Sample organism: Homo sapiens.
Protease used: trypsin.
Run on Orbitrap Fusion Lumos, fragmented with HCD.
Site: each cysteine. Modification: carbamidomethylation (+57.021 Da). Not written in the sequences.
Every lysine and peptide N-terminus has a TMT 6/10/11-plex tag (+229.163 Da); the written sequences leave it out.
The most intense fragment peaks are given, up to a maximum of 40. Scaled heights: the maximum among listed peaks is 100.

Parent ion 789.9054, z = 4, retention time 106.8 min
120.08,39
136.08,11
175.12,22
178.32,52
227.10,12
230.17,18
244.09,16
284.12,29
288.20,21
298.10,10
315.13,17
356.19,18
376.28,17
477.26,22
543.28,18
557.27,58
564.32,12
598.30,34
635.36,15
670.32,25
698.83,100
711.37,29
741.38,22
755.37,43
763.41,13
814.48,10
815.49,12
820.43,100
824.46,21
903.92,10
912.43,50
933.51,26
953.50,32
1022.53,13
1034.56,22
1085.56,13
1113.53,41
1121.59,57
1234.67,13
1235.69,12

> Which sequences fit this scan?
  ACHILECPEGLAQDVISTIGQAFELR, probability 99%

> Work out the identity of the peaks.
[(120.08, "imm F"), (175.12, "y1"), (227.10, "internal PE"), (230.17, "cleaved tag"), (244.09, "internal QD"), (284.12, "internal PEG"), (288.20, "y2"), (315.13, "internal AQD"), (356.19, "b4²⁺"), (477.26, "b6²⁺"), (557.27, "b7²⁺"), (564.32, "y4"), (598.30, "b3"), (635.36, "y5"), (670.32, "b9²⁺"), (698.83, "b10²⁺"), (755.37, "b11²⁺"), (763.41, "y6"), (820.43, "y7"), (824.46, "b5"), (903.92, "b14-NH3²⁺"), (912.43, "b14²⁺"), (933.51, "y8"), (953.50, "b6"), (1022.53, "y19²⁺"), (1034.56, "y9"), (1113.53, "b7"), (1121.59, "y10"), (1234.67, "y11")]